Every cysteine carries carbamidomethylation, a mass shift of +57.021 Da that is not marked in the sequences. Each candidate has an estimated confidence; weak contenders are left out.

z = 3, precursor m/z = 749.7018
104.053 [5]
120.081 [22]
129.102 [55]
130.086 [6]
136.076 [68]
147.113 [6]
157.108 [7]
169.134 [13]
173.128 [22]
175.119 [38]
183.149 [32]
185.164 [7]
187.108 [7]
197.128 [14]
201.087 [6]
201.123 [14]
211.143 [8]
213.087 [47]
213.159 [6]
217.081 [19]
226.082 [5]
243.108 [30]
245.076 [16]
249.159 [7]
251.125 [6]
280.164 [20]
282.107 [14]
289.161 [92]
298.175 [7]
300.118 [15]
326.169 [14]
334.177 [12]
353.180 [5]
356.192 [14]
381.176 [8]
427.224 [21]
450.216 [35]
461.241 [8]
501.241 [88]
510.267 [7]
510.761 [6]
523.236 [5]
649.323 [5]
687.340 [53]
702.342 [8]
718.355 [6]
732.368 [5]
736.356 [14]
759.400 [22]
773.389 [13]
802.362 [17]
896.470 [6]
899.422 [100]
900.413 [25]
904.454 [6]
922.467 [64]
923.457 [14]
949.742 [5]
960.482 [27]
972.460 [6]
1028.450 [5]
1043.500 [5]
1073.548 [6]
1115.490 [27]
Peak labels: {"y(1) +R": 175.119, "y(2) +N": 289.161, "y(4) +PD": 501.241, "y(4)²⁺": 251.125, "y(6) +SV": 687.340, "y(7) +D": 802.362, "y(8) +P": 899.422, "y(8)²⁺": 450.216, "y(9) +E": 1028.450, "y(10) +S": 1115.490, "b(7)": 759.400, "b(8) +Y": 922.467, "b(9)²⁺ +P": 510.267, "y(1)-H2O": 157.108, "b(8)-H2O": 904.454, "int. PV-CO": 169.134, "int. IS-CO": 173.128, "int. PI-CO": 183.149, "int. SV": 187.108, "int. PV": 197.128, "int. IS": 201.123, "int. PI": 211.143, "int. PD": 213.087, "int. SE": 217.081, "int. PIS-H2O": 280.164, "int. PDS-H2O": 282.107, "int. PIS": 298.175, "int. PDS": 300.118, "int. PVE": 326.169, "int. YPIS": 461.241, "immonium F": 120.081, "immonium Y": 136.076}
Ranked matches:
  FGTKPVEYPISEPDSVPDNR: 0.99
Chemical formula: C100H151N25O34
Calculated monoisotopic mass: 2246.0855 Da
Error: -0.9 ppm
Explained intensity: 71%
Bond coverage: 11 of 19
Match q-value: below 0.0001
Measured neutral mass: 2246.084 Da

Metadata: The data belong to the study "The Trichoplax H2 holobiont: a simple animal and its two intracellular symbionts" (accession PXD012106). Species of origin: Trichoplax sp. H2. Conditions of this sample: material: whole animals. Enzyme: trypsin. Recorded with HCD fragmentation (instrument: Q Exactive).